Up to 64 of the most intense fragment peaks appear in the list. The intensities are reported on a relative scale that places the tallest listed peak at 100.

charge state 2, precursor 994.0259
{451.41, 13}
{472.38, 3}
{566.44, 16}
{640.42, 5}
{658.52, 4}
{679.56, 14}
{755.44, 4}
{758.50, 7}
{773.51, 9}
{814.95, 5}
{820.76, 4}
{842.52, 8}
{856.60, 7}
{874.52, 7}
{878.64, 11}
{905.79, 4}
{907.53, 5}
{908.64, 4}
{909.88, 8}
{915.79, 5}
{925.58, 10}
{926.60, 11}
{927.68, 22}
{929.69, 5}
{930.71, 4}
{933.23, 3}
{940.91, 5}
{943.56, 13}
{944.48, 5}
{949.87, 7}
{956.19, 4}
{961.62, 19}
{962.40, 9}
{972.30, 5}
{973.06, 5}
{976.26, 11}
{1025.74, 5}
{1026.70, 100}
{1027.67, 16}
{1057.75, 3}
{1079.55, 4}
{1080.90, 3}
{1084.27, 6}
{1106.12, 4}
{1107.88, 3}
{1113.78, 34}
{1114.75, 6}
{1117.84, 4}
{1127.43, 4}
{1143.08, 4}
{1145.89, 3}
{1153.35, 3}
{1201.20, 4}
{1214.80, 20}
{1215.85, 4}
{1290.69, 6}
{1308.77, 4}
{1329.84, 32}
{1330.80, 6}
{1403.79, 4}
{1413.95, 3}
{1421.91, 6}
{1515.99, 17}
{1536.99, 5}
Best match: TGLSLWDTSPSYIDK[TMTpro] 99%
Mods: a TMTpro tag on K15 | Calculated mass: 1986.0271 Da | Mass error: +5.1 ppm | Backbone bonds with an ion: 10 of 14 | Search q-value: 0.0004 | Protein match: Serine/threonine-protein kinase Chk1 (CHEK1, O14757) | Organism: Homo sapiens | Neutral mass: 1986.037 Da
Labelled peaks: 451.41 y1, 566.44 y2, 679.56 y3, 842.52 y4, 929.69 y5, 1026.70 y6, 1113.78 y7, 1214.80 y8, 1329.84 y9, 1515.99 y10, 758.50 y10 2+, 472.38 b5, 658.52 b6, 773.51 b7, 874.52 b8, 961.62 b9, 1308.77 b12, 1421.91 b13, 1536.99 b14, 640.42 b6-H2O, 755.44 b7-H2O, 856.60 b8-H2O, 943.56 b9-H2O, 1290.69 b12-H2O, 1403.79 b13-H2O, 944.48 b9-H2O M+1, 1027.67 y6 M+1, 1114.75 y7 M+1, 1215.85 y8 M+1, 1330.80 y9 M+1

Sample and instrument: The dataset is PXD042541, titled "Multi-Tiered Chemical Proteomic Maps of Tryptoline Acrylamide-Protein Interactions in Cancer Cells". Organism: Homo sapiens. Digestion enzyme: trypsin. Fragmented by CID. Expect fragment mass errors of up to 0.5 m/z.